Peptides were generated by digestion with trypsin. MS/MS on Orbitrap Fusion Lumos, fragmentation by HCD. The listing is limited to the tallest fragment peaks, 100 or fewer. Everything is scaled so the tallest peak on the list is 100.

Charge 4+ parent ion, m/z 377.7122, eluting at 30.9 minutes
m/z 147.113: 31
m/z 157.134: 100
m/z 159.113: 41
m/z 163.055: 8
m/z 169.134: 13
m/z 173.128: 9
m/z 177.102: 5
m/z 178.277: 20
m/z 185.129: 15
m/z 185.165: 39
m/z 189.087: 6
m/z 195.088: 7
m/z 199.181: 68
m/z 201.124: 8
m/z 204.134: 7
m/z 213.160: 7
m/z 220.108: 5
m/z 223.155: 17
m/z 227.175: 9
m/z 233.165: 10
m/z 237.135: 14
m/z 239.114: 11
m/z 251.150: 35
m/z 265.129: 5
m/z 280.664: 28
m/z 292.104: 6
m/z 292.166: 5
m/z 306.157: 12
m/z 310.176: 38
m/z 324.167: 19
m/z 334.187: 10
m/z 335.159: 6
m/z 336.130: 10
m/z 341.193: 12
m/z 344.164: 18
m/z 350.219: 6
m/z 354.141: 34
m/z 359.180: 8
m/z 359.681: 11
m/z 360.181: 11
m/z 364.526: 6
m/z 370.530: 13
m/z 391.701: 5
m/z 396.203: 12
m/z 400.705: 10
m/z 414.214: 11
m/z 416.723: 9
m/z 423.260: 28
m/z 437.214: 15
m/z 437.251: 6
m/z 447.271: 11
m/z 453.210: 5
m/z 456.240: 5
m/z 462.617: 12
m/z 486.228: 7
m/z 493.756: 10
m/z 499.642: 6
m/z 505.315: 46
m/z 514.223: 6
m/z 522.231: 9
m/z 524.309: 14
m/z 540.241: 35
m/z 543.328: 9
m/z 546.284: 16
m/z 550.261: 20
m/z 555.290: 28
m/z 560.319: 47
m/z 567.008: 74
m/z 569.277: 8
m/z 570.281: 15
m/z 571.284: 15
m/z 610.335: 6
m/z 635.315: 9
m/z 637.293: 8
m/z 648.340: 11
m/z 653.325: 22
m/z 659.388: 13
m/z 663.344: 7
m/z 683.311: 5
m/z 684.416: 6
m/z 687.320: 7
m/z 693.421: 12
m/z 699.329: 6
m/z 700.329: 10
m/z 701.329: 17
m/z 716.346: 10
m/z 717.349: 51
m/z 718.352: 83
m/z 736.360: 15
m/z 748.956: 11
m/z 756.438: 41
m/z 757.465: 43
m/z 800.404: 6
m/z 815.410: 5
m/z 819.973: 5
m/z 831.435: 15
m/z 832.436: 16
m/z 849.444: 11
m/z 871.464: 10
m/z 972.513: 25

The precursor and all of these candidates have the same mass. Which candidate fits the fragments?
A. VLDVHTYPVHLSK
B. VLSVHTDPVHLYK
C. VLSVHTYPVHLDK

Candidate B. Number of matched b and y ions: 3 for A, 14 for B and 7 for C.

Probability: 99%
Fragment matches:
147.113 → y1
185.165 → a2
213.160 → b2
280.664 → y4^2
292.166 → y2-H2O
306.157 → internal SVH-H2O
310.176 → y2
324.167 → internal SVH
334.187 → internal PVH
336.130 → internal HTD-H2O
350.219 → internal VHL
354.141 → internal HTD
370.530 → y9^3
414.214 → internal HLY
423.260 → y3
437.251 → internal LSVH
447.271 → internal PVHL
453.210 → internal VHTD
546.284 → y9-H2O^2
555.290 → y9^2
560.319 → y4
610.335 → internal PVHLY
648.340 → y11^2
659.388 → y5
756.438 → y6
831.435 → b8-H2O
849.444 → b8
871.464 → y7
972.513 → y8